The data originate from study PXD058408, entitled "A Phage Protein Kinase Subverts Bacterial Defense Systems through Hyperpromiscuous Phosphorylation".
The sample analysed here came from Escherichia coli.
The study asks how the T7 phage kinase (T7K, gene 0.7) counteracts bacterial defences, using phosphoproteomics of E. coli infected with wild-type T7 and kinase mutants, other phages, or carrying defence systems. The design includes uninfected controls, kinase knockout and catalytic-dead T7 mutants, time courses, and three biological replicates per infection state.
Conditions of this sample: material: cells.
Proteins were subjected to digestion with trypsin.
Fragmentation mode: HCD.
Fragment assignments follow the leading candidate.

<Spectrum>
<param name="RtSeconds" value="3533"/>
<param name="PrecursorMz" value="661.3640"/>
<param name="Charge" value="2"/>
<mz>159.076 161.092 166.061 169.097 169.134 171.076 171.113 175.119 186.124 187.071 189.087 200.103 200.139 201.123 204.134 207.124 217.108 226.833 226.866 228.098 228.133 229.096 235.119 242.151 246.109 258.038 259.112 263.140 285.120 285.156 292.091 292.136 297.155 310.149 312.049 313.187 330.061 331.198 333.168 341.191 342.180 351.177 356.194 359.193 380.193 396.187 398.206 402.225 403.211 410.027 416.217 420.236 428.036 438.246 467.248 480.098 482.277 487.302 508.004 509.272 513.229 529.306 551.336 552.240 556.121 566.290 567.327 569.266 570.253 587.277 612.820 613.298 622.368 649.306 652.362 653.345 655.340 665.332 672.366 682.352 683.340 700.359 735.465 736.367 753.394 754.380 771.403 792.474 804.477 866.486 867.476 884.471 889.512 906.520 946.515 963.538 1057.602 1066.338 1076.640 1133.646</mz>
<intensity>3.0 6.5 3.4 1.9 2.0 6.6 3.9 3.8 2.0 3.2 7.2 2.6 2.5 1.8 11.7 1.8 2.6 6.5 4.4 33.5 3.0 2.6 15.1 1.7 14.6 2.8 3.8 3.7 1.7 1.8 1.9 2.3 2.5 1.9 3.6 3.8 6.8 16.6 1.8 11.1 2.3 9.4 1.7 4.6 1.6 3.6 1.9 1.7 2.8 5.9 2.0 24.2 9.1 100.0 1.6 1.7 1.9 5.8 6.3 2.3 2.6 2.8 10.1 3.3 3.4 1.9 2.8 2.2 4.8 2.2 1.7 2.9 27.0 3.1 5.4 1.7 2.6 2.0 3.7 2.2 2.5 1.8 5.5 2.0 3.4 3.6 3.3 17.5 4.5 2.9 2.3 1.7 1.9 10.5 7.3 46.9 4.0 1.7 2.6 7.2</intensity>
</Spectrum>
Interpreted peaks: 159.076 is internal TG, 161.092 is a2, 171.076 is b2-H2O, 171.113 is internal GI, 186.124 is y2-H2O, 189.087 is b2, 204.134 is y2, 207.124 is internal PH-CO, 228.098 is b3-H2O, 228.133 is internal GIG, 235.119 is internal PH, 242.151 is internal GIA, 246.109 is b3, 285.156 is internal IGN, 331.198 is a4, 341.191 is y3, 342.180 is internal GIGN, 356.194 is internal NGIA, 359.193 is b4, 398.206 is b5-H2O, 416.217 is b5, 420.236 is y4-H2O, 438.246 is y4, 482.277 is y10++, 513.229 is b6-NH3, 551.336 is y5, 567.327 is y12++, 569.266 is b7-H2O, 570.253 is b7-NH3, 587.277 is b7, 622.368 is y6, 652.362 is prec-H2O++, 672.366 is a8, 682.352 is b8-H2O, 683.340 is b8-NH3, 700.359 is b8, 735.465 is y7, 753.394 is b9-H2O, 754.380 is b9-NH3, 771.403 is b9, 792.474 is y8, 866.486 is b10-H2O, 884.471 is b10, 906.520 is y9, 946.515 is y10-NH3, 963.538 is y10, 1076.640 is y11, 1133.646 is y12
Proposed sequence: STGIGNGIAIPHGK
P(correct): 99%
Alternative assignments: none
PTMs: none
Chemical formula: C57H96N18O18
Mass error: -1.2 ppm
Share of listed intensity explained: 73%
Source protein: Nitrogen regulatory protein (ptsN, P69829)
Protein positions: 62-75
Species: Escherichia coli
Measured neutral mass: 1320.713 Da
Peptide ends: one end was not made by the enzyme
Residues the ladder does not order: S1-T2, G13-K14